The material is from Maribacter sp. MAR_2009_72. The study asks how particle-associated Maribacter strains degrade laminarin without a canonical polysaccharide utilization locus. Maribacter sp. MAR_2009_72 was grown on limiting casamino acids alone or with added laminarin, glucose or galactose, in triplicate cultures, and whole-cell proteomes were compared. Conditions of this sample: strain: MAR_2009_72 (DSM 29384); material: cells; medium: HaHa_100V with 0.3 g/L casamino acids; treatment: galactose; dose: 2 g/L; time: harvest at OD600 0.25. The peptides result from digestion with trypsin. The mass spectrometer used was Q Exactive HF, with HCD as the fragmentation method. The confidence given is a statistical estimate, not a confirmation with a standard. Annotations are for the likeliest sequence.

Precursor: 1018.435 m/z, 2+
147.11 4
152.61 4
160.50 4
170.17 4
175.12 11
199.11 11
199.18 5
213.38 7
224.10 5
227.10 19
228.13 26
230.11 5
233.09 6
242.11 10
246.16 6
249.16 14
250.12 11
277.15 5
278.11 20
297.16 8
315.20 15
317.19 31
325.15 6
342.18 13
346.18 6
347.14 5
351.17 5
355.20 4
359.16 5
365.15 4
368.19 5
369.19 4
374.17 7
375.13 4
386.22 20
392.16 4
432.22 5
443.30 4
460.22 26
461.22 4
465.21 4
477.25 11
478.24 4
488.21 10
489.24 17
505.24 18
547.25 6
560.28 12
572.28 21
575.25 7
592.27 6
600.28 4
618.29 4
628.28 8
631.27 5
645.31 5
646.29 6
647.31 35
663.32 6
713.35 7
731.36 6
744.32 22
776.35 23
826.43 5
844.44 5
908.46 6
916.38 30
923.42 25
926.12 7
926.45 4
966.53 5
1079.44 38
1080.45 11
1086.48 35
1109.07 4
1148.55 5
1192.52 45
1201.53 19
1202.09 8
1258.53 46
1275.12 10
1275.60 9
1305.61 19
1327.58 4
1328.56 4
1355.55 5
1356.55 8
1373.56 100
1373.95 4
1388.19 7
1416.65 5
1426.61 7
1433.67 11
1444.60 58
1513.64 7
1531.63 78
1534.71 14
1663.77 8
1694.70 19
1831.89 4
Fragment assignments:
mz,ion
175.12,y1
228.13,b3
246.16,y2
250.12,internal NY-CO
278.11,internal NY
317.19,y3
325.15,b4-NH3
342.18,b4
347.14,internal NYS-H2O
365.15,internal NYS
432.22,y4
477.25,a5
488.21,b5-NH3
489.24,y5
505.24,b5
560.28,y6
575.25,b6-NH3
592.27,b6
645.31,b7-H2O
647.31,y7
663.32,b7
776.35,y8
923.42,y9
1086.48,y10
1258.53,y12
1355.55,y13-H2O
1356.55,y13-H2O iso1
1373.56,y13
1444.60,y14
1531.63,y15
1694.70,y16
Possible sequences: {"GGLNYSAN(+0.98)GDYFESAGDAAR": 0.99}
Molecular formula: C86H122N24O34; Explained intensity: 51%; Backbone bonds with an ion: 16 of 19; Precursor neutral mass: 2034.855 Da; Stretches of unproven order: G1-L3, G9-D10